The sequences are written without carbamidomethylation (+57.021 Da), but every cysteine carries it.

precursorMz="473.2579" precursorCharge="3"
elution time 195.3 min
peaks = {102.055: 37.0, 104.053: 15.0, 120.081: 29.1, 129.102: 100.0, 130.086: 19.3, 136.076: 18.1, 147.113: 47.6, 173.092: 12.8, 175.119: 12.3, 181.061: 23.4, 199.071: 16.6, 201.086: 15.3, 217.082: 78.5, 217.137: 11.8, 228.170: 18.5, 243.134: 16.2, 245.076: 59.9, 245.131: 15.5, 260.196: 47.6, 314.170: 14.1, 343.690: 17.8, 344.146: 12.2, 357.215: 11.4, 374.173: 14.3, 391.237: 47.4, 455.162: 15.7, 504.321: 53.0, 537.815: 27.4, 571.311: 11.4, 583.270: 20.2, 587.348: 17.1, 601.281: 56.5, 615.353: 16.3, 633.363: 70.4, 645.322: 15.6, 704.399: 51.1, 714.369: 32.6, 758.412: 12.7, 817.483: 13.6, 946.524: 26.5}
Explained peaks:
ion	m/z
imm(E)	102.055
imm(M)	104.053
y1-18	129.102
y1-17	130.086
y1	147.113
internal AE-28	173.092
internal AE	201.086
a2	217.082
internal IM-28	217.137
internal VK	228.170
internal EI	243.134
b2	245.076
internal IM	245.131
y2	260.196
internal EIA	314.170
b3	344.146
internal EVK	357.215
internal EIM	374.173
y3	391.237
y4	504.321
y9(2+)	537.815
b5-18	583.270
y10(2+)	587.348
b5	601.281
y5-18	615.353
y5	633.363
y6	704.399
b6	714.369
y7	817.483
y8	946.524
Putative peptide: DEVKEIAEIMLK
How sure: 0.99
PTMs: none; Elemental formula: C62H108N14O21S; Theoretical neutral mass: 1416.7534 Da; Precursor error: -1.1 ppm; Intensity explained: 85%; Bonds covered: 10 of 11; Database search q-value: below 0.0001; Precursor neutral mass: 1416.752 Da

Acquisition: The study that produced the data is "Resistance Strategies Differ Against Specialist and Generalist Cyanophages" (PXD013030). Proteins were proteolysed with trypsin. Spectra were recorded on Q Exactive using HCD fragmentation.